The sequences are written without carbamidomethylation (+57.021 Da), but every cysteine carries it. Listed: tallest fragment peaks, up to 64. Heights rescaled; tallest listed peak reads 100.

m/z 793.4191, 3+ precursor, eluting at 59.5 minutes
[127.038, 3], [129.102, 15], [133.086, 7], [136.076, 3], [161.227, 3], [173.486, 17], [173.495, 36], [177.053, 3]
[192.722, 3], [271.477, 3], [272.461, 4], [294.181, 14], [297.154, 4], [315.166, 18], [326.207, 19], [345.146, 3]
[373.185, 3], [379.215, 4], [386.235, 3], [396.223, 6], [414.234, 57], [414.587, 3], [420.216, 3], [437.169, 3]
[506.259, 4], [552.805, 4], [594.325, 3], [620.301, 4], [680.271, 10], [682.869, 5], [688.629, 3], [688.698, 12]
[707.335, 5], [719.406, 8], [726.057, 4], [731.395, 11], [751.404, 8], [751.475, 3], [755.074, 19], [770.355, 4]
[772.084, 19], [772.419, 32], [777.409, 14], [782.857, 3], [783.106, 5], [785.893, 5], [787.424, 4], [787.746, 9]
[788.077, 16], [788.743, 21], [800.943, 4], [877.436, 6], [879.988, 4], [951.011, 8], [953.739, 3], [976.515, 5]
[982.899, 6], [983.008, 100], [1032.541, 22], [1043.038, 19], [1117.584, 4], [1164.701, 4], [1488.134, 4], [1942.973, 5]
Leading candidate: DAKVPAAM[Oxidation]IVFDKVVASNPDFK, probability 90%
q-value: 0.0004 | Observed mass: 2377.235 Da | Order not fixed by the main ion series: P5-D12, P19-D20, F21-K22
Marked peaks: {"983.008": "y18++", "414.234": "b4", "772.419": "parent-CH4SO+++ iso1", "1032.541": "y19++", "772.084": "parent-CH4SO+++", "755.074": "y21+++", "1043.038": "b20++", "315.166": "b3", "788.077": "parent-NH3+++ iso1", "129.102": "y1-H2O", "294.181": "y2", "688.698": "y19+++", "731.395": "y20+++", "787.746": "parent-NH3+++", "751.404": "b14++", "951.011": "y18-CH4SO++", "877.436": "y8", "396.223": "b4-H2O", "707.335": "y6", "976.515": "y9", "787.424": "parent-H2O+++", "800.943": "b15++", "506.259": "y4", "552.805": "y10++", "297.154": "b3-H2O", "620.301": "y5", "879.988": "b17++"}

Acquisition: The peptides come from proteins digested with trypsin. Acquisition: HCD on Orbitrap Fusion.